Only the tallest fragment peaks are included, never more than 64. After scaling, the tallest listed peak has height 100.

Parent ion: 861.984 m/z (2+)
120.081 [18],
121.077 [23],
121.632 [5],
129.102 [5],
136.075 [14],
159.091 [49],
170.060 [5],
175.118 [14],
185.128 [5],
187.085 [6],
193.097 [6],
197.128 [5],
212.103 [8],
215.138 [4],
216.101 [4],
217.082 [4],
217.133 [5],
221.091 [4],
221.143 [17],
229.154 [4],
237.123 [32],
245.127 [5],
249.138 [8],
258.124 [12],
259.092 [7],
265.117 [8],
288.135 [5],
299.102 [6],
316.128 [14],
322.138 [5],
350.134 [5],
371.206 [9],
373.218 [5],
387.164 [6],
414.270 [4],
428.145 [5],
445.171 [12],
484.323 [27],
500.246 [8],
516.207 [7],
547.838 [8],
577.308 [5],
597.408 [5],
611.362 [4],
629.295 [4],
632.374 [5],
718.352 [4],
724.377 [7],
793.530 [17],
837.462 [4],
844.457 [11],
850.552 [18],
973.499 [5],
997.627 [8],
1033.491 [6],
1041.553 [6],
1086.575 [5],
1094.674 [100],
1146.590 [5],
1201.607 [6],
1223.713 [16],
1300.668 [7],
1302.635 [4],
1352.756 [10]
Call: IAWEEPFGPVIPVIR
Confidence: more likely than not
Other contenders: IAWEEPFGPVIPVLR, less likely
Measured neutral mass: 1721.953 Da
Assignments, assuming the first: y10+ at 1094.674, imm W at 159.091, y4+ at 484.323, imm F at 120.081, y8+ at 850.552, y7+ at 793.530, y11+ at 1223.713, y1+ at 175.118, int. WE at 316.128, int. WEE at 445.171, int. AW at 258.124, y12+ at 1352.756, b3+ at 371.206, y10++ at 547.838, b4+ at 500.246, y9+ at 997.627, int. AWEE at 516.207, int. EE at 259.092, int. AWE at 387.164, int. PF-CO at 217.133, b2+ at 185.128, int. PF at 245.127, int. PV at 197.128, y5+ at 597.408, int. WE-CO at 288.135, b5+ at 629.295
Likely interfering peptide: SEVPHISPADLPNADGFLFGFPTR, charge 3, m/z 862.10; its peaks: b2+ at 217.082, y3+ at 373.218, y5+ at 577.308, y6+ at 724.377, y7+ at 837.462, b10+ at 1033.491, y9+ at 1041.553

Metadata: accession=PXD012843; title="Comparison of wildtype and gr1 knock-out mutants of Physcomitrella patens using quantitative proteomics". Material from Physcomitrium patens was analysed. Experimental condition: material: protonema; treatment: high light; time: 1 h; mixed genotypes: wild type background (plastid roGFP2 sensor line) and gr1 knockout. enzyme=trypsin. Setup: Q Exactive, HCD.